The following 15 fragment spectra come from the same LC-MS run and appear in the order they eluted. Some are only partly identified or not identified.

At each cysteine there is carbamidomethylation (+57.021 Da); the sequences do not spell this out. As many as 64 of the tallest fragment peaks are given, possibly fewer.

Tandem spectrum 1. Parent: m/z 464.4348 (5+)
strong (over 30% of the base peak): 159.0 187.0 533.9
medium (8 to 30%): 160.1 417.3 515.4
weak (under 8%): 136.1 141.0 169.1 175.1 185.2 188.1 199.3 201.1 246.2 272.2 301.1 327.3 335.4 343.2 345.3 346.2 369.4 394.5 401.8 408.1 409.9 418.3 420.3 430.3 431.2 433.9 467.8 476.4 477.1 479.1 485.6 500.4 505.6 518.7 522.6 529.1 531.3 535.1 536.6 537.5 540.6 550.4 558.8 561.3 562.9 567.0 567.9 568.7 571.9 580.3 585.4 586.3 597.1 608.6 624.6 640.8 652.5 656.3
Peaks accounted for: 175.1: y1 +R, 246.2: y2 +A, 345.3: y3 +V, 515.4: y5 +AV, 652.5: y6 +H, 187.0: b2 +SV, 417.3: b4 +DD, 159.0: a2, 136.1: imm Y, 418.3: b4 M+1
Top hit: SVDDYHGCHLAKVPSHAVVAR
How sure: 0.99
Precursor error: -0.4 ppm

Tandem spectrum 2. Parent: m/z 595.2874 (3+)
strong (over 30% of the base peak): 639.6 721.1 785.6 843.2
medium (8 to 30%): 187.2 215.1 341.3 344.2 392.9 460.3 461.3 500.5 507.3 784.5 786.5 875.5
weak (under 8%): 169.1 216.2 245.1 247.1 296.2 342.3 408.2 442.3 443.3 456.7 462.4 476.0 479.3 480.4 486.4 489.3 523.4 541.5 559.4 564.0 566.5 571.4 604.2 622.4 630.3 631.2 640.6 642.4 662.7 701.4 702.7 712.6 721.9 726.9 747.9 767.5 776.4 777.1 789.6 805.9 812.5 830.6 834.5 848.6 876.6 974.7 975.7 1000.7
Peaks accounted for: 460.3: y4, 784.5: y7 +PVQ, 392.9: y7^2, 500.5: y9^2 +SK, 639.6: y11^2 +DY, 721.1: y12^2 +Y, 785.6: y13^2 +E, 843.2: y14^2 +D, 215.1: b2 +VD, 344.2: b3 +E, 507.3: b4 +Y, 622.4: b5 +D, 442.3: y4-H2O, 489.3: b4-H2O, 187.2: a2
Top hit: VDEYDYSKPVQGQQK
How sure: 0.99
Precursor error: -1.2 ppm

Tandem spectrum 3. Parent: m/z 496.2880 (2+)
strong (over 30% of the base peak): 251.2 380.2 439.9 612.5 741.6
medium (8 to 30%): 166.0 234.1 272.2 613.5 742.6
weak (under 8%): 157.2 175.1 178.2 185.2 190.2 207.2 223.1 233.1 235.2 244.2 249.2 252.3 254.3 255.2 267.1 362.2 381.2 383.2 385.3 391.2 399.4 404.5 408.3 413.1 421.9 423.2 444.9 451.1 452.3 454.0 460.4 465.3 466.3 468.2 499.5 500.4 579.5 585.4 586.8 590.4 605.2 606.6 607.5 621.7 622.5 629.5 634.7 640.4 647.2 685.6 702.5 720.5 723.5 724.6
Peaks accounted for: 175.1: y1 +R, 272.2: y2 +P, 385.3: y3 +L, 499.5: y4 +N, 612.5: y5 +L, 741.6: y6 +E, 439.9: y7^2 +H, 251.2: b2 +IH, 380.2: b3 +E, 607.5: b5 +LN, 720.5: b6 +L, 255.2: y2-NH3, 723.5: y6-H2O, 234.1: b2-NH3, 362.2: b3-H2O, 223.1: a2, 465.3: a4, 381.2: b3 M+1, 500.4: y4 M+1, 613.5: y5 M+1, 742.6: y6 M+1
Top hit: IHELNLPR
How sure: 0.99
Precursor error: +0.4 ppm

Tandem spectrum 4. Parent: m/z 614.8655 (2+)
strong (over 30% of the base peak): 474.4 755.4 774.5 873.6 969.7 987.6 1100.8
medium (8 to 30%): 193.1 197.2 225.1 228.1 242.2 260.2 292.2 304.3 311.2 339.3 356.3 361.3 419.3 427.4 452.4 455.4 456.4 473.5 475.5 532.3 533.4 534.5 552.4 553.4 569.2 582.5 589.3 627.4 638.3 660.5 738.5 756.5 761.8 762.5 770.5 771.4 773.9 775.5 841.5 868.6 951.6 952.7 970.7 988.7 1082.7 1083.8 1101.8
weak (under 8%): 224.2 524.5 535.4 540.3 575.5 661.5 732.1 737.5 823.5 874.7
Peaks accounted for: 260.2: y2 +IK, 361.3: y3 +T, 474.4: y4 +L, 660.5: y6 +AD, 774.5: y7 +N, 873.6: y8 +V, 987.6: y9 +N, 1100.8: y10 +L, 242.2: b2 +KL, 356.3: b3 +N, 455.4: b4 +V, 755.4: b7 +NAD, 868.6: b8 +L, 969.7: b9 +T, 1082.7: b10 +I, 456.4: y4-H2O, 224.2: b2-H2O, 339.3: b3-NH3, 552.4: b5-NH3, 737.5: b7-H2O, 738.5: b7-NH3, 951.6: b9-H2O, 427.4: a4, 475.5: y4 M+1, 661.5: y6 M+1, 775.5: y7 M+1, 874.7: y8 M+1, 952.7: b9-H2O M+1, 970.7: b9 M+1, 988.7: y9 M+1, 1083.8: b10 M+1, 1101.8: y10 M+1
Top hit: KLNVNADLTIK
How sure: 0.99
Precursor error: -1.8 ppm

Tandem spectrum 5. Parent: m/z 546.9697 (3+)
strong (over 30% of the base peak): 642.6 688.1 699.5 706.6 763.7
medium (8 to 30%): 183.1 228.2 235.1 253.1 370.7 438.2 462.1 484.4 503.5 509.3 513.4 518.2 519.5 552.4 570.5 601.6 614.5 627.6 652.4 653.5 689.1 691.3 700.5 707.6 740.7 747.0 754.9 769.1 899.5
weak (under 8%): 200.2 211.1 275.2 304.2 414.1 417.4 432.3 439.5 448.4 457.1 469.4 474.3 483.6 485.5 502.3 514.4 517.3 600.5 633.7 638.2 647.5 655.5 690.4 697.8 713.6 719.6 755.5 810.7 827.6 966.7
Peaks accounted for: 275.2: y2 +QK, 438.2: y3 +Y, 552.4: y4 +N, 699.5: y5 +F, 899.5: y7 +SL, 642.6: y10^2 +LRD, 706.6: y11^2 +K, 763.7: y12^2 +N, 228.2: b2 +IN, 469.4: b4 +KL, 740.7: b6 +RD, 370.7: b6^2, 827.6: b7 +S, 601.6: b10^2 +LFN, 747.0: b12^2 +YQ, 462.1: b8-H2O^2, 200.2: a2, 700.5: y5 M+1
Top hit: INKLRDSLFNYQK
How sure: 0.99
Precursor error: -1.0 ppm

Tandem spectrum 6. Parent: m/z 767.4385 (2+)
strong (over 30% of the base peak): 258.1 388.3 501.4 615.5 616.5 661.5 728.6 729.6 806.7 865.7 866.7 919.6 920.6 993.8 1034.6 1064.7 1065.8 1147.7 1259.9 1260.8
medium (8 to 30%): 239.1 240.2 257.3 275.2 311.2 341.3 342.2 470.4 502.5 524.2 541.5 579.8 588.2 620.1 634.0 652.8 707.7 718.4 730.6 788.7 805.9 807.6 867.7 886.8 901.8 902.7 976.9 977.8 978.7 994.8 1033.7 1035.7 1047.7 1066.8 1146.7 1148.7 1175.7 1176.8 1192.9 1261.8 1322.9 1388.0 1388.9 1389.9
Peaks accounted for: 275.2: y2 +QK, 388.3: y3 +L, 501.4: y4 +L, 615.5: y5 +N, 728.6: y6 +I, 865.7: y7 +H, 993.8: y8 +Q, 1064.7: y9 +A, 1192.9: y10 +Q, 661.5: y11^2 +E, 470.4: b4, 541.5: b5 +A, 806.7: b7 +QH, 919.6: b8 +I, 1033.7: b9 +N, 1146.7: b10 +L, 1259.9: b11 +L, 1388.0: b12 +Q, 257.3: y2-H2O, 1047.7: y9-NH3, 1175.7: y10-NH3, 524.2: b5-NH3, 902.7: b8-NH3, 502.5: y4 M+1, 807.6: b7 M+1, 920.6: b8 M+1, 1260.8: b11 M+1
Top hit: VIEQAQHINLLQK
How sure: 0.99
Precursor error: -3.3 ppm

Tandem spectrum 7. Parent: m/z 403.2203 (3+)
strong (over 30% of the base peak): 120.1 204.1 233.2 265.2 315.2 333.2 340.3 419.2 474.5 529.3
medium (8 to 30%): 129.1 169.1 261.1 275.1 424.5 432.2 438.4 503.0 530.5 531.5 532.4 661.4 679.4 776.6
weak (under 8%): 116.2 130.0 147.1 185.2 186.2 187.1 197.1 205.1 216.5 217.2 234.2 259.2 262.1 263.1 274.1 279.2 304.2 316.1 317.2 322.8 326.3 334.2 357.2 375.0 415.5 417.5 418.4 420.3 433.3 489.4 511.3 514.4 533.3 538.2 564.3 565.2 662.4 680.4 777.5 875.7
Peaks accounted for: 147.1: y1 +K, 204.1: y2 +G, 333.2: y3 +E, 432.2: y4 +V, 529.3: y5 +P, 265.2: y5^2, 322.8: y6^2 +D, 474.5: y8^2 +RF, 261.1: b2 +FL, 564.3: b4 +RF, 679.4: b5 +D, 340.3: b5^2, 438.4: b7^2 +PV, 503.0: b8^2 +E, 129.1: y1-H2O, 186.2: y2-H2O, 315.2: y3-H2O, 511.3: y5-H2O, 661.4: b5-H2O, 233.2: a2, 120.1: imm F, 433.3: y4 M+1, 530.5: y5 M+1, 565.2: b4 M+1, 680.4: b5 M+1
Top hit: FLRFDPVEGK
How sure: 0.99
Precursor error: -0.5 ppm

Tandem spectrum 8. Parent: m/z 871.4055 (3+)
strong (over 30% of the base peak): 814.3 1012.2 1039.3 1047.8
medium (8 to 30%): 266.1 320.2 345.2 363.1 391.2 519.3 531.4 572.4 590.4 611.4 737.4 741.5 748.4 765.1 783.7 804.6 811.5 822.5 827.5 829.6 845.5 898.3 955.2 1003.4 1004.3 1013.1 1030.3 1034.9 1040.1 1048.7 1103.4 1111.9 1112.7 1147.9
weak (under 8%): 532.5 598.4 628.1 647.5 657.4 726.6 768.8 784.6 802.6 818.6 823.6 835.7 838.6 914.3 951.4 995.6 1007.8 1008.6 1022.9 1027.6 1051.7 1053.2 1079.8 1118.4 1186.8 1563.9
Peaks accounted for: 531.4: y4, 266.1: y4^2, 726.6: y12^2, 783.7: y13^2 +N, 898.3: y15^2 +ND, 955.2: y16^2 +N, 1012.2: y17^2 +N, 1047.8: y18^2 +A, 1111.9: y19^2 +K, 741.5: y19^3, 765.1: y20^3 +A, 814.3: y21^3 +F, 320.2: b3 +GDF, 391.2: b4 +A, 519.3: b5 +K, 590.4: b6 +A, 845.5: y7-NH3, 572.4: b11-H2O^2 or b6-H2O, 532.5: y4 M+1
Top hit: GDFAKANNNDNTFNQVSEDLRSR
How sure: 0.90
Precursor error: -2.5 ppm

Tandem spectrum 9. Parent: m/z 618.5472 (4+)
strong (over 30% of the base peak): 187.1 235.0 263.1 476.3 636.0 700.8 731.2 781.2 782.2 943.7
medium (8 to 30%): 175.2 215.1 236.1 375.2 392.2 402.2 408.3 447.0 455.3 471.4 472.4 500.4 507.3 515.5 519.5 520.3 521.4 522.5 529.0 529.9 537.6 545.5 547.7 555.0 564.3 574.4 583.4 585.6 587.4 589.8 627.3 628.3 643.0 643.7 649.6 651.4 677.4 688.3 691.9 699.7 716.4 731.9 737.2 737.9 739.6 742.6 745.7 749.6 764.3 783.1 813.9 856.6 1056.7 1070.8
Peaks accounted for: 175.2: y1 +R, 476.3: y4 +STI, 742.6: y6 +HE, 943.7: y8 +SN, 472.4: y8^2, 1056.7: y9 +I, 529.0: y9^2, 585.6: y10^2 +L, 636.0: y11^2 +T, 700.8: y12^2 +E, 263.1: b2 +MM, 392.2: b3 +E, 521.4: b4 +E, 455.3: b7^2 +IM[Oxidation]K, 587.4: y5-H2O, 235.0: a2, 781.2: b6 or y19^3, 856.6: y7 or b14-H2O^2
Top hit: MMEEIM[Oxidation]KYETLISNHESTIR
How sure: 0.70
Other candidates: M[Oxidation]MEEIMKYETLISNHESTIR (0.20); MM[Oxidation]EEIMKYETLISNHESTIR (0.10)

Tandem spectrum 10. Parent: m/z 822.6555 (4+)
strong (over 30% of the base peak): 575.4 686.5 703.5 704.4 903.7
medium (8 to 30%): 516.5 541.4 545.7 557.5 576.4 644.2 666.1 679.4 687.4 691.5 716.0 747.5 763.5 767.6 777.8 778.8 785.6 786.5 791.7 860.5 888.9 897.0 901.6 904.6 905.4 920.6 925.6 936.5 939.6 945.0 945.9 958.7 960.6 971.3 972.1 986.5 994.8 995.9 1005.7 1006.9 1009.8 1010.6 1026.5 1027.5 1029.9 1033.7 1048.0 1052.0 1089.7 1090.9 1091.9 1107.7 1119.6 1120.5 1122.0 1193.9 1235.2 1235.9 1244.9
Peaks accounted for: 575.4: y5, 703.5: y6 +Q, 903.7: y8 +TV, 1107.7: y10 +GF, 1122.0: y20^2, 860.5: b7, 945.0: b16^2, 1119.6: b19^2 +YEG, 686.5: y18^3 or y6-NH3, 576.4: y5 M+1, 704.4: y6 M+1, 904.6: y8 M+1
Top hit: LLIEM[Oxidation]EDWKGDKVMAIYEGFTVQNEANK
How sure: 0.90
Other candidates: LLIEMEDWKGDKVM[Oxidation]AIYEGFTVQNEANK (0.10)
Precursor error: +1.2 ppm

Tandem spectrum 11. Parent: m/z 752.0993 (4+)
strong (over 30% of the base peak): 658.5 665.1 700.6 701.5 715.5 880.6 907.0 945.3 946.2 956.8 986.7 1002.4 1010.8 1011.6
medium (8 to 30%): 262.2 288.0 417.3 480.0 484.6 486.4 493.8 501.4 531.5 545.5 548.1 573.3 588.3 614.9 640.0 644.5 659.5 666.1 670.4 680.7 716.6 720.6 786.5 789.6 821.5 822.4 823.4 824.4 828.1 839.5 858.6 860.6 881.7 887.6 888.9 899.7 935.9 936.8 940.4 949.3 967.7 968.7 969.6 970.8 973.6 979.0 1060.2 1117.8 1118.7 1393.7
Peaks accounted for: 262.2: y2 +DK, 839.5: y7, 484.6: y8^2 +K, 665.1: y11^2 +FVD, 700.6: y12^2 +A, 823.4: y14^2 +FV, 880.6: y15^2 +N, 1010.8: y17^2 +ME, 1060.2: y18^2 +V, 907.0: y23^3, 979.0: y25^3 +TD, 417.3: b4, 545.5: b5 +Q, 658.5: b6 +L, 786.5: b7 +K, 887.6: b8 +T, 986.7: b9 +V, 493.8: b9^2, 501.4: y5-H2O, 822.4: y7-NH3, 968.7: b9-H2O, 821.5: y21^3 or y7-H2O, 945.3: y16^2 or y24^3, 659.5: b6 M+1
Top hit: ATDEQLKTVMENFVAFVDKCCAADDK
How sure: 0.99
Precursor error: +2.1 ppm

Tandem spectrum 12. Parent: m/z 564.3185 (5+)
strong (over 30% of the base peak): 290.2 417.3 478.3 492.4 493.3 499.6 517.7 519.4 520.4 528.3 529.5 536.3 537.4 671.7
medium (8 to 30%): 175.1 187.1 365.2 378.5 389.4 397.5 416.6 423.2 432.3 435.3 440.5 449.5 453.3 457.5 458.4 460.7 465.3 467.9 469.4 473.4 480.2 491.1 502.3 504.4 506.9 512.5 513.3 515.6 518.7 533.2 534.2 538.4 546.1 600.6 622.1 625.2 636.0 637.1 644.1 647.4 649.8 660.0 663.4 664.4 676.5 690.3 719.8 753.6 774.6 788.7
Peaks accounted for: 175.1: y1 +R, 290.2: y2 +D, 534.2: y4 +ED, 647.4: y5 +L, 493.3: y13^3, 774.6: y14^2 +A, 600.6: b10^2, 636.0: b11^2 +A, 671.7: b12^2 +A, 788.7: b14^2 +YA
Top hit: ELRRPYTVAIAAYALALLGKLEDDR
How sure: 0.95
Precursor error: +0.4 ppm

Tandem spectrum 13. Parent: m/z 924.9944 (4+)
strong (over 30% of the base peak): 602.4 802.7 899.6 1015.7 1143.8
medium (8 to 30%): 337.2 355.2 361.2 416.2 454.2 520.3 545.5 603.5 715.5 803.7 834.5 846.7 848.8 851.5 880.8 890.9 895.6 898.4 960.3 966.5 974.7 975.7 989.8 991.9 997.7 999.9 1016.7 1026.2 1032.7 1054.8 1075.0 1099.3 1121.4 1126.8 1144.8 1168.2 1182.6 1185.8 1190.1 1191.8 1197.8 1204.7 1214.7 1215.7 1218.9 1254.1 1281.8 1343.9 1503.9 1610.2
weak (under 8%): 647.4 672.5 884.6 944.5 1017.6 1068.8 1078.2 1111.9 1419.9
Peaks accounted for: 361.2: y3 +ITK, 545.5: y5 +PS, 602.4: y6 +G, 715.5: y7 +L, 802.7: y8 +S, 1015.7: y10 +VN, 1143.8: y11 +Q, 1214.7: y12 +A, 1343.9: y13 +E, 1503.9: y14 +C, 1099.3: y20^2, 672.5: b6, 899.6: y9-NH3, 997.7: y10-H2O, 1126.8: y11-NH3, 1197.8: y12-NH3, 1185.8: b11-H2O, 974.7: b18-H2O^2 or b9-NH3, 603.5: y6 M+1, 803.7: y8 M+1, 1016.7: y10 M+1, 1144.8: y11 M+1, 1215.7: y12 M+1
Top hit: EKDVSLTAFVLIALHEAKDICEAQVNSLGPSITK
How sure: 0.90
Precursor error: +1.1 ppm

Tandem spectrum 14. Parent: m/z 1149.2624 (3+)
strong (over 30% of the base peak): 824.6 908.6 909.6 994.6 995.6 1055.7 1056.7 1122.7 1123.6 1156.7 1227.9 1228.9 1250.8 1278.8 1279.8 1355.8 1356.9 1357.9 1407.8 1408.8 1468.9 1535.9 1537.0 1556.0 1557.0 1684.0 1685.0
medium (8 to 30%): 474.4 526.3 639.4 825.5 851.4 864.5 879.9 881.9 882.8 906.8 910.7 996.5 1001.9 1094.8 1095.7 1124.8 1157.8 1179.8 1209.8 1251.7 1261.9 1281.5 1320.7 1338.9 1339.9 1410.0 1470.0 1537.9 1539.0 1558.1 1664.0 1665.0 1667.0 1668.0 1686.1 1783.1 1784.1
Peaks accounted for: 474.4: y4, 908.6: y8, 1055.7: y9 +F, 1156.7: y10 +T, 1227.9: y11 +A, 1355.8: y12 +Q, 1468.9: y13 +L, 1556.0: y14 +S, 1684.0: y15 +Q, 1783.1: y16 +V, 1668.0: y30^2, 526.3: b4, 639.4: b5 +L, 824.6: b7 +GQ, 994.6: b9 +GL, 1122.7: b10 +Q, 1179.8: b11 +G, 1278.8: b12 +V, 1407.8: b13 +E, 1535.9: b14 +Q, 1664.0: b15 +K, 881.9: b16^2 +V, 1209.8: y11-H2O, 1667.0: y15-NH3, 864.5: b8-NH3, 1339.9: b25-H2O^2, 825.5: b7 M+1, 909.6: y8 M+1, 995.6: b9 M+1, 1056.7: y9 M+1, 1123.6: b10 M+1, 1157.8: y10 M+1, 1228.9: y11 M+1, 1279.8: b12 M+1, 1356.9: y12 M+1, 1408.8: b13 M+1, 1470.0: y13 M+1, 1537.0: b14 M+1, 1557.0: y14 M+1, 1665.0: b15 M+1, 1685.0: y15 M+1
Top hit: [Gln->pyro-Glu]-QREELGQGLQGVEQKVQSLQATFGTFESLVR
How sure: 0.99
Precursor error: +0.5 ppm

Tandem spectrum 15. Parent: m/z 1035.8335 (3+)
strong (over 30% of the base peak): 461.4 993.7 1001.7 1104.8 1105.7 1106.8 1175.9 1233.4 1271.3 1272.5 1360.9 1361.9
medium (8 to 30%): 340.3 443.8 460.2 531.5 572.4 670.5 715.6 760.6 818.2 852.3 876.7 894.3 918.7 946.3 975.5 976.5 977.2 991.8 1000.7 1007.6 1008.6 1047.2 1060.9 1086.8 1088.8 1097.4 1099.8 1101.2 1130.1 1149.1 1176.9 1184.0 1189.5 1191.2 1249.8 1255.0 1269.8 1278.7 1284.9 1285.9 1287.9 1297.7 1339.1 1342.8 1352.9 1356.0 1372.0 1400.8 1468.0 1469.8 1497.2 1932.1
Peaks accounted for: 1007.6: y9, 1104.8: y10 +P, 1175.9: y11 +A, 1360.9: y13 +GQ, 976.5: b8, 1086.8: y10-H2O, 1008.6: y9 M+1, 1105.7: y10 M+1, 1176.9: y11 M+1, 1361.9: y13 M+1
Top hit: GFADQFM[Oxidation]YEYSINYGQAPLTLLVGYTK
How sure: 0.90
Precursor error: -1.8 ppm

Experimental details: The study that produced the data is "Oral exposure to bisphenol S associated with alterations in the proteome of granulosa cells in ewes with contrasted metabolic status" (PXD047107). Sample origin: Ovis aries. The study examines how chronic oral bisphenol S exposure (0 or 50 µg/kg/day) affects the granulosa cell proteome of ewes on restricted or well-fed diets, in a 2x2 design with 4 pooled biological replicates per group. Experimental condition: strain: Ile-de-France; material: granulosa cells from preovulatory follicles; fraction: gel band 2. Protein cleavage by trypsin. Recorded on LTQ Orbitrap Velos. Fragment m/z values are accurate only to about 0.5.